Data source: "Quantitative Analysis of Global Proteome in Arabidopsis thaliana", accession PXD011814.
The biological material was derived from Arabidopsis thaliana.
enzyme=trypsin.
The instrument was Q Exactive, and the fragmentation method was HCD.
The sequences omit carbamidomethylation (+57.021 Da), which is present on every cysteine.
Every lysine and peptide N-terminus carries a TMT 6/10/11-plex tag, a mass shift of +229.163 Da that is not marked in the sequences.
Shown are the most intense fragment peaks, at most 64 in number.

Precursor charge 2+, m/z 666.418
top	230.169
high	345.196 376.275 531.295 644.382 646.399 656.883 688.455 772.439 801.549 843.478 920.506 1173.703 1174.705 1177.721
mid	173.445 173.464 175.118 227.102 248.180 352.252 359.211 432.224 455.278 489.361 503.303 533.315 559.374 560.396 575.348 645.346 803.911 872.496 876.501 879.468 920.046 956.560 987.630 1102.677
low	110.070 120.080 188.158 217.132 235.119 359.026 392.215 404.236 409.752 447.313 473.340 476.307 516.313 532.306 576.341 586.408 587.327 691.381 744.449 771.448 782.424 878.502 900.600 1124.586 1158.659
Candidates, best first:
- DSVIQALK - confident
Mods: only the fixed ones
Chemical formula: C54[13C]8H108N12[15N]2O17
Explained intensity: 44%
Bonds covered: 7 of 7
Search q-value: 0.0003
Residues whose order the peaks leave open: none
Fragment ions: 230.169 [whole tag], 345.196 [b1], 376.275 [y1], 404.236 [a2], 432.224 [b2], 489.361 [y2], 503.303 [a3], 531.295 [b3], 560.396 [y3], 644.382 [b4], 688.455 [y4], 744.449 [a5], 772.439 [b5], 801.549 [y5], 843.478 [b6], 900.600 [y6], 956.560 [b7], 987.630 [y7]